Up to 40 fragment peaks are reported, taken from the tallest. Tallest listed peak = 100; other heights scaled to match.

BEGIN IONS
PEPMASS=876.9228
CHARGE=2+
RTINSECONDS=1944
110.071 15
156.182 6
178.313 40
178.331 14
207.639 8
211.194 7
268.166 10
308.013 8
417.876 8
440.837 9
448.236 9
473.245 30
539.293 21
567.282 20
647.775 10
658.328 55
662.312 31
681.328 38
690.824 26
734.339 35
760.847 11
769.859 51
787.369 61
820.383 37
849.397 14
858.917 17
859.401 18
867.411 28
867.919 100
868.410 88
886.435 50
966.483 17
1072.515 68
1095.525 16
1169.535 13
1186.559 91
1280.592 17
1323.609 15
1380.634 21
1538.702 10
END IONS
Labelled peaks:
473.245 → y5
658.328 → y7 +GQ
787.369 → y8 +E
886.435 → y9 +V
1072.515 → y10 +W
1186.559 → y11 +N
1323.609 → y12 +H
662.312 → y12²⁺
1380.634 → y13 +G
690.824 → y13²⁺
734.339 → y14²⁺ +S
1538.702 → y15 +A
769.859 → y15²⁺
820.383 → y16²⁺ +T
567.282 → b6
681.328 → b7 +N
867.411 → b8 +W
966.483 → b9 +V
1095.525 → b10 +E
1280.592 → b12 +GQ
1169.535 → y11-NH3
760.847 → y15-H2O²⁺
268.166 → b3-H2O
849.397 → b8-H2O
539.293 → a6
867.919 → precursor-H2O²⁺
868.410 → precursor-NH3²⁺
110.071 → Imm-H
Peptide call: LTASGHNWVEGQGSGPR 99%
Mods: none
Formula: C74H113N25O25
Calculated mass: 1751.8339 Da
Error: -1.7 ppm
Explained intensity: 87%

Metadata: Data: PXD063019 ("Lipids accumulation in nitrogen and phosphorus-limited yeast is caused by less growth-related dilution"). The study's record names Yarrowia lipolytica and Rhodotorula toruloides. Conditions of this sample: strain: IFO0880; material: cells; method: label-free data-dependent acquisition, Orbitrap Fusion Lumos. Digestion enzyme: trypsin. MS2 fragmentation method: HCD.